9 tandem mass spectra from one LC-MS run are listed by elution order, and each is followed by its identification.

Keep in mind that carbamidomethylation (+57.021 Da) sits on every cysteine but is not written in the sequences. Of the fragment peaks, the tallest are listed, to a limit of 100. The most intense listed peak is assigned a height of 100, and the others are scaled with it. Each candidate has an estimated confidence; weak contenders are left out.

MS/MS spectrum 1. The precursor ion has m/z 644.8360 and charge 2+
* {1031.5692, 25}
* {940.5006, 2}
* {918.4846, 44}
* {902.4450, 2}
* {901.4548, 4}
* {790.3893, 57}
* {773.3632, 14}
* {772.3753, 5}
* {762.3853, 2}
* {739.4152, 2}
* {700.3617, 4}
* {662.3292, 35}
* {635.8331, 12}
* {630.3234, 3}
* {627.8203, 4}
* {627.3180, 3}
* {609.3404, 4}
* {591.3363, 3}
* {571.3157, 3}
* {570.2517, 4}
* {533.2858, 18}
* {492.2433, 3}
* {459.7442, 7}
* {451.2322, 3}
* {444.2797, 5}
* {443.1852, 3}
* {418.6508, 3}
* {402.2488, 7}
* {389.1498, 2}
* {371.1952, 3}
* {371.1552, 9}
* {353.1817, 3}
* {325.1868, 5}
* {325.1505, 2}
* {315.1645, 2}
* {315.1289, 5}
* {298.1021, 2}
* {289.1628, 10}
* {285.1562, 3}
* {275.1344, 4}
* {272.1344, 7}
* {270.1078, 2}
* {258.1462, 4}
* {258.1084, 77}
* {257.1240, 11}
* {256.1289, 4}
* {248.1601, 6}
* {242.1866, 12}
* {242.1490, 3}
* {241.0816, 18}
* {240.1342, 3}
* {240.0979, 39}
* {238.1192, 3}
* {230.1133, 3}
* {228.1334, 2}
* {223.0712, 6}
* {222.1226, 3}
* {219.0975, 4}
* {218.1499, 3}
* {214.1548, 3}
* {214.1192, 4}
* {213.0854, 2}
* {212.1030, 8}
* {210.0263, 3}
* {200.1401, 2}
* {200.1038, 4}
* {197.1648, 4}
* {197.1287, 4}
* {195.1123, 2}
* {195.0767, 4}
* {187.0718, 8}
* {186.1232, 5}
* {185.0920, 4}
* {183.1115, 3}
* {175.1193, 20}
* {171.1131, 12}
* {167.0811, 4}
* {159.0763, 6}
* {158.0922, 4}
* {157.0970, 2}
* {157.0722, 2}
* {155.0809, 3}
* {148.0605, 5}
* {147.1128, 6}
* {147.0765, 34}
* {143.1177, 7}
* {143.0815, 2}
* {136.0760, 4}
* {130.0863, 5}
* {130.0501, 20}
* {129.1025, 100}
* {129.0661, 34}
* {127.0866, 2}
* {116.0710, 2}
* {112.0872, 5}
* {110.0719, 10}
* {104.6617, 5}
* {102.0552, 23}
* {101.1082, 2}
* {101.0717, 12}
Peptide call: EQIKQEMINR 99%
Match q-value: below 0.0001; Observed mass: 1287.657 Da
Fragment assignments: imm. Q at 101.0717, imm. K at 101.1082, a1 at 102.0552, imm. R-NH3 at 112.0872, y1-NH3 at 158.0922, y1 at 175.1193, IN-CO internal at 200.1401, QI-CO internal at 214.1548, IN internal at 228.1334, a2 at 230.1133, b2-H2O at 240.0979, b2-NH3 at 241.0816, QI internal at 242.1490, IK internal at 242.1866, b2 at 258.1084, y2-NH3 at 272.1344, y2 at 289.1628, b3-H2O at 353.1817, b3 at 371.1952, QEM internal at 389.1498, y3 at 402.2488, y7-NH3^2 at 451.2322, y7^2 at 459.7442, b8-NH3^2 at 492.2433, y4 at 533.2858, y9-H2O^2 at 571.3157, b5-H2O at 609.3404, p-H2O^2 at 635.8331, y5 at 662.3292, y6-H2O at 772.3753, y6-NH3 at 773.3632, y6 at 790.3893, y7-NH3 at 901.4548, y7 at 918.4846, y8 at 1031.5692

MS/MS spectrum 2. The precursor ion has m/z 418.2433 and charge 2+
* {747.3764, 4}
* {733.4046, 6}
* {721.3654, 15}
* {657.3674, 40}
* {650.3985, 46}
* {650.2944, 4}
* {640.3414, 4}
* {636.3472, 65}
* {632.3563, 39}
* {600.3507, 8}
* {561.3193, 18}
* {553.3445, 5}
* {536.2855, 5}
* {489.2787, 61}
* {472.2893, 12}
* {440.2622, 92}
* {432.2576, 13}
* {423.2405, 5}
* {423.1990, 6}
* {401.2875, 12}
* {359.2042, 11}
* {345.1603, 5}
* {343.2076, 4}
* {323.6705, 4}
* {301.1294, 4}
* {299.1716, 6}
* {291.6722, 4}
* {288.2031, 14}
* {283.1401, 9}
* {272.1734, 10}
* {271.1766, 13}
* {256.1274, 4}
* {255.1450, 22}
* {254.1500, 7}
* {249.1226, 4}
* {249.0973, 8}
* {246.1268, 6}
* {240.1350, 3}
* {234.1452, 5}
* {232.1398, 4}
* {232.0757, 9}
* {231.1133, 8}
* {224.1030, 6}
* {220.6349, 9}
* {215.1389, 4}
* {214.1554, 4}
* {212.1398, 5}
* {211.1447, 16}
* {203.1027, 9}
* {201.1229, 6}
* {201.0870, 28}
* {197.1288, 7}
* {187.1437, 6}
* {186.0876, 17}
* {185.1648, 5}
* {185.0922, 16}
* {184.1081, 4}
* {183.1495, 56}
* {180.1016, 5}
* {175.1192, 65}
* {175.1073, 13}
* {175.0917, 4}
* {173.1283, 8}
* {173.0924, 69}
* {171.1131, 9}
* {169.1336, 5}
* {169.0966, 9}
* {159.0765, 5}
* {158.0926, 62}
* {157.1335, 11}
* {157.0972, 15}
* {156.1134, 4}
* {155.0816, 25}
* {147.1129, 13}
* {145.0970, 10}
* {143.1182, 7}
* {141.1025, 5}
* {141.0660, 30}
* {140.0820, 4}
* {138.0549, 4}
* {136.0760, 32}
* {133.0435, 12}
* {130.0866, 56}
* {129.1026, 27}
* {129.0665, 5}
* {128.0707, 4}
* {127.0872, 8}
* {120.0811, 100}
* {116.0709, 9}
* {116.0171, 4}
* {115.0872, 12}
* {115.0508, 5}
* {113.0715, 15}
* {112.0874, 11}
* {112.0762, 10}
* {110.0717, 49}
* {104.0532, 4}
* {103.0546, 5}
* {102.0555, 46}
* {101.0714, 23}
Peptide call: NAPIPAPR 99%
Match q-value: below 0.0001; Observed mass: 834.472 Da
Fragment assignments: imm. R-NH3 at 112.0874, a2 at 158.0926, y1 at 175.1192, b2 at 186.0876, y4^2 at 220.6349, a3 at 255.1450, y2 at 272.1734, b3 at 283.1401, y3 at 343.2076, y4 at 440.2622, y5 at 553.3445, y6 at 650.3985

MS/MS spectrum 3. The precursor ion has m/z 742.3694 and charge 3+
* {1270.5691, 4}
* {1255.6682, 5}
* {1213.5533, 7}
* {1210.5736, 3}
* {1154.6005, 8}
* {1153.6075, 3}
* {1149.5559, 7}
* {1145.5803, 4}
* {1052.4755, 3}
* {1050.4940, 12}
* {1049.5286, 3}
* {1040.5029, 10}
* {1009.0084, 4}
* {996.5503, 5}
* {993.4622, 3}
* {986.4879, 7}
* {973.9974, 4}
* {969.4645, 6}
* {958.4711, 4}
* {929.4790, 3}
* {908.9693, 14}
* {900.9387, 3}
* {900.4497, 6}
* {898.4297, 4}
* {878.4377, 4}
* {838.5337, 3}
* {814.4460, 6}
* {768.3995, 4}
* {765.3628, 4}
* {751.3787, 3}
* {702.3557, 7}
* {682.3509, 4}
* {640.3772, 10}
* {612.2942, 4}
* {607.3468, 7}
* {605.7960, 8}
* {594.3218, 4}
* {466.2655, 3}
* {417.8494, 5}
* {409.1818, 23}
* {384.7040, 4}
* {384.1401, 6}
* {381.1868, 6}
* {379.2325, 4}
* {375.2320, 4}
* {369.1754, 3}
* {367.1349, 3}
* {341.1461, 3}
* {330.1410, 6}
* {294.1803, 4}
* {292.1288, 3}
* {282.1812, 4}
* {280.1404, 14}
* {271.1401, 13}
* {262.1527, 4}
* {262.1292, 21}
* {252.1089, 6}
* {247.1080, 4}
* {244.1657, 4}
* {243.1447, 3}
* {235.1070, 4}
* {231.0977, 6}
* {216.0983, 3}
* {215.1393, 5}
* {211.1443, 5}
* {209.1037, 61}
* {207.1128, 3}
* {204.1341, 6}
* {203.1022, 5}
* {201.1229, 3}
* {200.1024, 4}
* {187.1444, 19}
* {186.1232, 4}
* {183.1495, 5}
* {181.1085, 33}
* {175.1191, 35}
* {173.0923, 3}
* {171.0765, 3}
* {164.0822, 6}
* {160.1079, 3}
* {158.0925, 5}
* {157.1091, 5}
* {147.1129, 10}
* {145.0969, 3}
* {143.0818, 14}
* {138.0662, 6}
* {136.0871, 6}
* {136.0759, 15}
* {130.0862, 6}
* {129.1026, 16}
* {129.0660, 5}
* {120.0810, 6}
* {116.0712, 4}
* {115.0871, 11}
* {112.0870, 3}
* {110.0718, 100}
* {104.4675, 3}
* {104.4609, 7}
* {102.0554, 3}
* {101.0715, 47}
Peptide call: HAAEPPLALDGQAADRWNHR 90%
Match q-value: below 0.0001; Observed mass: 2224.086 Da
Fragment assignments: imm. Q at 101.0715, imm. E at 102.0554, imm. H at 110.0718, imm. R-NH3 at 112.0870, AA-CO internal at 115.0871, AA internal at 143.0818, y1-H2O at 157.1091, y1-NH3 at 158.0925, y1 at 175.1191, a2 at 181.1085, PL-CO internal at 183.1495, QA internal at 200.1024, b2 at 209.1037, PL internal at 211.1443, NH internal at 252.1089, b3-H2O at 262.1292, QAA internal at 271.1401, b3 at 280.1404, PLA internal at 282.1812, AAEP internal at 369.1754, PPLA internal at 379.2325, a4 at 381.1868, y5^2 at 384.7040, b4 at 409.1818, y10^2 at 605.7960, PPLALD internal at 607.3468, y4 at 612.2942, y5-NH3 at 751.3787, y5 at 768.3995, b17^2 at 900.4497, y16^2 at 908.9693, y18^2 at 1009.0084, y10 at 1210.5736

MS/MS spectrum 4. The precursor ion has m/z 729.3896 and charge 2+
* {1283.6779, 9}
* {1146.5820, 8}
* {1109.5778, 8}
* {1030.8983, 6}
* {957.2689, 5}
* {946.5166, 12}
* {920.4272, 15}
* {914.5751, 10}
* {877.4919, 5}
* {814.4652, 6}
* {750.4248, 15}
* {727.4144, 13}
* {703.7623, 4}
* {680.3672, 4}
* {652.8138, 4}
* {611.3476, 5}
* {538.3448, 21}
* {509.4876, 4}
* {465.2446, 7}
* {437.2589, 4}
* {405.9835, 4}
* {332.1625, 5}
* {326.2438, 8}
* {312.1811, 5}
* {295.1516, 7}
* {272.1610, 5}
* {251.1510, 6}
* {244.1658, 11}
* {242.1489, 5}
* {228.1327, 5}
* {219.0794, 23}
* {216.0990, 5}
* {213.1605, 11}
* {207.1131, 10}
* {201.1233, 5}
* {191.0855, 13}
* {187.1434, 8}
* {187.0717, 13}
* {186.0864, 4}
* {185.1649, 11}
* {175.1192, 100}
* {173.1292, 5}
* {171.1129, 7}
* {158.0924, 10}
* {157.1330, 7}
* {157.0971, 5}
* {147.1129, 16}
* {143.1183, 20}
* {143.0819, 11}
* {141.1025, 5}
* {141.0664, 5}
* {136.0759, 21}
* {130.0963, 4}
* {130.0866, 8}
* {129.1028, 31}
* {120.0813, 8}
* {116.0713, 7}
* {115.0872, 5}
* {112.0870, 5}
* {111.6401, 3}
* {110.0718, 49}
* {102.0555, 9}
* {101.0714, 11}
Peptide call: SMLYGRPDLLHR 99%
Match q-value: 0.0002; Observed mass: 1456.765 Da
Fragment assignments: imm. H at 110.0718, imm. R-NH3 at 112.0870, imm. Y at 136.0759, y1-NH3 at 158.0924, y1 at 175.1192, a2 at 191.0855, b2 at 219.0794, LH internal at 251.1510, y2-NH3 at 295.1516, y2 at 312.1811, b3 at 332.1625, y4 at 538.3448, y10-H2O^2 at 611.3476, y6 at 750.4248, b8 at 920.4272, y8-NH3 at 946.5166, y9-NH3 at 1109.5778, b10 at 1146.5820

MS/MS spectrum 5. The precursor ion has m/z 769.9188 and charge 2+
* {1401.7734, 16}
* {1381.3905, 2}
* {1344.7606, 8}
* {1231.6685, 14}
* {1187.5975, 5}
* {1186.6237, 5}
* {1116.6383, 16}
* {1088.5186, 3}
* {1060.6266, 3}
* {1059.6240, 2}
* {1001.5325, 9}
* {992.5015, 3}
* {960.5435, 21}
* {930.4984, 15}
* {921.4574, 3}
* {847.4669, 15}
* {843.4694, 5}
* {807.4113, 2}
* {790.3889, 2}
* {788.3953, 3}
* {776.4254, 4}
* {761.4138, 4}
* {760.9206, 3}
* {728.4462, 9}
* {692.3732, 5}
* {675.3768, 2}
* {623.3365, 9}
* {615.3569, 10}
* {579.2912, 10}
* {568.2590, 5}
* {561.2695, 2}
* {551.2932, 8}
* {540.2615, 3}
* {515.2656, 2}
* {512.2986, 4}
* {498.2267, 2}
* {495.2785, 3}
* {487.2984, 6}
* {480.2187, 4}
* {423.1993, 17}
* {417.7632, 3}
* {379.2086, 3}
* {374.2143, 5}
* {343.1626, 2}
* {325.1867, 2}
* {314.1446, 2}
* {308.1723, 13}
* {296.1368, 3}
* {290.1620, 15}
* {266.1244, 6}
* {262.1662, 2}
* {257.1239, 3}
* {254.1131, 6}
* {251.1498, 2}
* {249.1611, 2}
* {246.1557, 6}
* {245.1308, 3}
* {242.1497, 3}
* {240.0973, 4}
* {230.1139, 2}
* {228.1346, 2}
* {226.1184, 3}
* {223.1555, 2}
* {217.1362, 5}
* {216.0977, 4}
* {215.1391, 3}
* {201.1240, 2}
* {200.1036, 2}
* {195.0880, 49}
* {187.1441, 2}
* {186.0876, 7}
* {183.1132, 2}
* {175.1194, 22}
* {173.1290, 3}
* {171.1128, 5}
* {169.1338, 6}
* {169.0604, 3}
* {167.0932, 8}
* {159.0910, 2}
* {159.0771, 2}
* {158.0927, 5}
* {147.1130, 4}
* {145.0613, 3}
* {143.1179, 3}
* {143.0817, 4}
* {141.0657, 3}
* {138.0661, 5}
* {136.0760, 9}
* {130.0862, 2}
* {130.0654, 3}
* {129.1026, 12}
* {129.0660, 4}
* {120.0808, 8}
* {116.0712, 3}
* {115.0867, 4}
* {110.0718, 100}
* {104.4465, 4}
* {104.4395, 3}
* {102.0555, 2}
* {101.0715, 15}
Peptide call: HGIDGVIATNTTLAR 99%
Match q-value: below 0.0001; Observed mass: 1537.823 Da
Fragment assignments: imm. H at 110.0718, GI-CO internal at 143.1179, y1-NH3 at 158.0927, a2 at 167.0932, GI internal at 171.1128, y1 at 175.1194, TL-CO internal at 187.1441, b2 at 195.0880, TL internal at 215.1391, TN internal at 216.0977, y2 at 246.1557, b3-H2O at 290.1620, b3 at 308.1723, GIDG internal at 343.1626, b4 at 423.1993, b5 at 480.2187, a6 at 551.2932, b6-H2O at 561.2695, b6 at 579.2912, y6 at 675.3768, b7 at 692.3732, p-H2O^2 at 760.9206, p-NH3^2 at 761.4138, y7 at 776.4254, y8 at 847.4669, y9 at 960.5435, y10 at 1059.6240, y11 at 1116.6383, y12 at 1231.6685, y13 at 1344.7606, y14 at 1401.7734
Apparently also in the isolation window: IMIHQPSGGAQGQASDIQIQAR (3+), giving b2 at 245.1308, y3 at 374.2143, y4 at 487.2984, b4 at 495.2785, y5 at 615.3569, b5 at 623.3365, y6 at 728.4462, y7 at 843.4694, b9 at 921.4574, y8 at 930.4984, b10 at 992.5015, y9 at 1001.5325, y11 at 1186.6237

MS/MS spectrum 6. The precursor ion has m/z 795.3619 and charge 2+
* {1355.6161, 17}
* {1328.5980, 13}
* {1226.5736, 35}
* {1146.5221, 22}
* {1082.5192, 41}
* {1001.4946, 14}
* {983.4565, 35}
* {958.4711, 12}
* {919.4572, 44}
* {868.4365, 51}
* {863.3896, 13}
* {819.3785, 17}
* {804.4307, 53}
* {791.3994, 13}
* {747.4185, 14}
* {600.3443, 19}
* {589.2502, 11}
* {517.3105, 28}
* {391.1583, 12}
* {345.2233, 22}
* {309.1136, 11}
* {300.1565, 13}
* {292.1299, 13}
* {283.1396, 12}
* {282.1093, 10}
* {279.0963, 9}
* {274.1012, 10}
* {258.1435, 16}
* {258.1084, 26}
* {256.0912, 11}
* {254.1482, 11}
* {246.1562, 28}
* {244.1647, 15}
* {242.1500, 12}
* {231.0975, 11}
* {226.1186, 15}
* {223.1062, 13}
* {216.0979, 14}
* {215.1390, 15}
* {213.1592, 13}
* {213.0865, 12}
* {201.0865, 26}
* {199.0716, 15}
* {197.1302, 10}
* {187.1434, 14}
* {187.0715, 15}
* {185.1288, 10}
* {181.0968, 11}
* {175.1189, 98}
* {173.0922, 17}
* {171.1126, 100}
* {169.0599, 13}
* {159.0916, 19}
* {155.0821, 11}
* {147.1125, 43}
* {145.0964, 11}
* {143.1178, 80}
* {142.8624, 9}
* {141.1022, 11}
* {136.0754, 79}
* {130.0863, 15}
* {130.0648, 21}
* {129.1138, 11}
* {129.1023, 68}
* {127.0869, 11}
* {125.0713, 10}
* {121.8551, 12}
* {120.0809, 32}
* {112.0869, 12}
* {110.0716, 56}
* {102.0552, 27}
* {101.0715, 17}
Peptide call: VAEGSYDGFM[+15.9949]ATVAR 90%
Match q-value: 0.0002; Observed mass: 1588.709 Da
Fragment assignments: imm. E at 102.0552, imm. R-NH3 at 112.0869, imm. F at 120.0809, imm. R at 129.1138, imm. Y at 136.0754, a2 at 143.1178, b2 at 171.1126, y1 at 175.1189, y2 at 246.1562, EGS-H2O internal at 256.0912, AEG internal at 258.1084, EGS internal at 274.1012, b3 at 300.1565, y3 at 345.2233, y5 at 517.3105, b6-H2O at 589.2502, y6-CH4SO at 600.3443, y7-CH4SO at 747.4185, y8-CH4SO at 804.4307, y8 at 868.4365, y9-CH4SO at 919.4572, y9 at 983.4565, y10-CH4SO at 1082.5192, y10 at 1146.5221, y12-CH4SO at 1226.5736, y13-CH4SO at 1355.6161

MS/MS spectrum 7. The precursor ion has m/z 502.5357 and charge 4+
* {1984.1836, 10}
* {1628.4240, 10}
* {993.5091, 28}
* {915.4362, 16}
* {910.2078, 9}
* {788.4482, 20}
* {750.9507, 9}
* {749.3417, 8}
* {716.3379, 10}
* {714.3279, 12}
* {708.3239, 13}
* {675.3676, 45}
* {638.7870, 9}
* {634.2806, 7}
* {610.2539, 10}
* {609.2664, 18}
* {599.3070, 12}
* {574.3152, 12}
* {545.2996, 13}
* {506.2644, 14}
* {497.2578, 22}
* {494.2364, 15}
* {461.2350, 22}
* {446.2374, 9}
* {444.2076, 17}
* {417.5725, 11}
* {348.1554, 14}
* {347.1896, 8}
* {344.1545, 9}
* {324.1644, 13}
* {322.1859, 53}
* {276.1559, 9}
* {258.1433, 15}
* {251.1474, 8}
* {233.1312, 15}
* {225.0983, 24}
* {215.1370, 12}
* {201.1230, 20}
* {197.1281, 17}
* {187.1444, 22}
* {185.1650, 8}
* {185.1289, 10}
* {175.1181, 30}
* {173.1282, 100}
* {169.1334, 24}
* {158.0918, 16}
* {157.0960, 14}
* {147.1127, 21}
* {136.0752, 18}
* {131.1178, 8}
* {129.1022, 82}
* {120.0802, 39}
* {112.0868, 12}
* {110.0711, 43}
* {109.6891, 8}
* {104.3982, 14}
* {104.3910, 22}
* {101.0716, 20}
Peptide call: VKLHTNQGDIIITLNAEK 90%
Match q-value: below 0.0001; Observed mass: 2006.114 Da
Fragment assignments: imm. Q at 101.0716, imm. H at 110.0711, y1-H2O at 129.1022, y1 at 147.1127, y2-H2O at 258.1433, y2 at 276.1559, TNQ internal at 344.1545, y3 at 347.1896, y4-NH3 at 444.2076, y4 at 461.2350, b9^2 at 497.2578, y5 at 574.3152, y6 at 675.3676, y7 at 788.4482, b9 at 993.5091

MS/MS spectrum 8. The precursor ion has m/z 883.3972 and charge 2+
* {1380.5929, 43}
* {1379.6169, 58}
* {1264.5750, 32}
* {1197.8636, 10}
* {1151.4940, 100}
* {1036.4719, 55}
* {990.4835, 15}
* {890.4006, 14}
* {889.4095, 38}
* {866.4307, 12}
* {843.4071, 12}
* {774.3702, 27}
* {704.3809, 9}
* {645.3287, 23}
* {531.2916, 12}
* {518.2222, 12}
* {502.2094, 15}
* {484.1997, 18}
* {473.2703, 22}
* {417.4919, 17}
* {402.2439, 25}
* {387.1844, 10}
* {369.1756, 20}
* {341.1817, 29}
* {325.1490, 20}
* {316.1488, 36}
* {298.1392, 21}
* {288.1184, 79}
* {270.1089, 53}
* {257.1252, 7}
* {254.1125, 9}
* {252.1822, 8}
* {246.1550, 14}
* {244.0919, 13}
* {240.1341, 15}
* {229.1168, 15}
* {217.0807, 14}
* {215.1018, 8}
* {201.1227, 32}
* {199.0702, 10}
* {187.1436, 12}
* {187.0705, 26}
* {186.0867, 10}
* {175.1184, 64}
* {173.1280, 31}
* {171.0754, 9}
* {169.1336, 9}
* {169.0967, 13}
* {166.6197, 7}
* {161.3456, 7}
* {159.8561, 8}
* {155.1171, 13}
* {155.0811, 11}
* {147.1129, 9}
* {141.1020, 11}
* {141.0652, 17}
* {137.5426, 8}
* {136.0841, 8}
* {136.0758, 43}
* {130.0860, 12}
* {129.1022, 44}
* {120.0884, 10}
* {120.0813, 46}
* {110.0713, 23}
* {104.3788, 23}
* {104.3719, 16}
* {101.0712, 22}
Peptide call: ADTVDLDFDENEGVAR 99%
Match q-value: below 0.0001; Observed mass: 1764.780 Da
Fragment assignments: imm. F at 120.0813, TV-CO internal at 173.1280, y1 at 175.1184, b2 at 187.0705, DT-H2O internal at 199.0702, TV internal at 201.1227, VD internal at 215.1018, DT internal at 217.0807, DL internal at 229.1168, EN internal at 244.0919, y2 at 246.1550, b3-H2O at 270.1089, b3 at 288.1184, DTV-H2O internal at 298.1392, DTV internal at 316.1488, b4-H2O at 369.1756, b4 at 387.1844, y4 at 402.2439, b5-H2O at 484.1997, b5 at 502.2094, y5 at 531.2916, y6 at 645.3287, y7 at 774.3702, y9 at 1036.4719, y10 at 1151.4940, y11 at 1264.5750, y12 at 1379.6169

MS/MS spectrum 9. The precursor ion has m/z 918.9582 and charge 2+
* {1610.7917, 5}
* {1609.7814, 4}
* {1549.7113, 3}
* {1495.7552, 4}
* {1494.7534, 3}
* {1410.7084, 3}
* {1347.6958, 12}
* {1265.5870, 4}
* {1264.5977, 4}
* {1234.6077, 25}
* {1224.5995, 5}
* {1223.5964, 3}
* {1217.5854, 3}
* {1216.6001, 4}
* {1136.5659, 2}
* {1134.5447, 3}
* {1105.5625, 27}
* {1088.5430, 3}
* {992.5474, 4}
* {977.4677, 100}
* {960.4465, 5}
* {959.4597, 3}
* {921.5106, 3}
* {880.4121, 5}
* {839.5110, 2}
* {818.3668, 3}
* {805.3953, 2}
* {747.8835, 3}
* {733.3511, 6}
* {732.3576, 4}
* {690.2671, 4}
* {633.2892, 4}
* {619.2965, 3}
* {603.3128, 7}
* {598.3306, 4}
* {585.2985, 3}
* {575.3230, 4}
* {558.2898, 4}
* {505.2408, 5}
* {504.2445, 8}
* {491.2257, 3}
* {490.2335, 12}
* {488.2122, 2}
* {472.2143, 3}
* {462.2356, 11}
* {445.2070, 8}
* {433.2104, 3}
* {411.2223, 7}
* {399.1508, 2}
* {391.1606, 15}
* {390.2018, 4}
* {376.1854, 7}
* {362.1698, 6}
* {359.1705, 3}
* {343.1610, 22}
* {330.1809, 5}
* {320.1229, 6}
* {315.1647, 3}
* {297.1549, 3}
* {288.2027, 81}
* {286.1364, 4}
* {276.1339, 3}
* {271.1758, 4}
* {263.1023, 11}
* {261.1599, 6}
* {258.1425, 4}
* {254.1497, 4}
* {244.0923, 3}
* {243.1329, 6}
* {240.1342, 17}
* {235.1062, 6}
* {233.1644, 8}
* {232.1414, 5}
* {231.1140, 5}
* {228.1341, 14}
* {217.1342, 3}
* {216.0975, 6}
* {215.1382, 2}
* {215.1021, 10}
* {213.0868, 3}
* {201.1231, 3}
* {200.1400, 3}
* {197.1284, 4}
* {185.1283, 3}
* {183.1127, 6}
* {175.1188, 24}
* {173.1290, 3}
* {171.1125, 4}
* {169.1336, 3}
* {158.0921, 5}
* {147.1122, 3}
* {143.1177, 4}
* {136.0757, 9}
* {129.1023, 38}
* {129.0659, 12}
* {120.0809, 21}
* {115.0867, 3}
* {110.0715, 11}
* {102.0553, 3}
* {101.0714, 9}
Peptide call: GAVDFLEKPFNESDLR 99%
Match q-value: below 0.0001; Observed mass: 1835.902 Da
Fragment assignments: a2 at 101.0714, imm. E at 102.0553, imm. F at 120.0809, b2 at 129.0659, AV-CO internal at 143.1177, y1-NH3 at 158.0921, AV internal at 171.1125, y1 at 175.1188, a3 at 200.1400, VD internal at 215.1021, LE-CO internal at 215.1382, NE-CO internal at 216.0975, b3 at 228.1341, FL-CO internal at 233.1644, DF-CO internal at 235.1062, EK-H2O internal at 240.1342, LE internal at 243.1329, NE internal at 244.0923, EK internal at 258.1425, FL internal at 261.1599, DF internal at 263.1023, y2-NH3 at 271.1758, y2 at 288.2027, a4 at 315.1647, b4 at 343.1610, PFN internal at 359.1705, VDF internal at 362.1698, DFL internal at 376.1854, FLE internal at 390.2018, FNE internal at 391.1606, AVDF internal at 433.2104, a5 at 462.2356, b5-H2O at 472.2143, PFNE internal at 488.2122, b5 at 490.2335, b6-H2O at 585.2985, b6 at 603.3128, y5 at 619.2965, b7 at 732.3576, y6 at 733.3511, y12^2 at 747.8835, y13^2 at 805.3953, y7 at 880.4121, y8-H2O at 959.4597, y8-NH3 at 960.4465, y8 at 977.4677, y9-NH3 at 1088.5430, y9 at 1105.5625, y10-H2O at 1216.6001, y10-NH3 at 1217.5854, y10 at 1234.6077, y11 at 1347.6958, y12 at 1494.7534, y12 iso1 at 1495.7552, b14 at 1549.7113, y13 at 1609.7814, y13 iso1 at 1610.7917

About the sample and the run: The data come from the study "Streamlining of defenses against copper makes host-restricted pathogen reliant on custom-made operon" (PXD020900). This one is from Bordetella bronchiseptica. Recorded for this sample: material: cells; medium: Stainer-Scholte medium. Proteins were proteolysed with trypsin. Spectra were acquired on Q Exactive.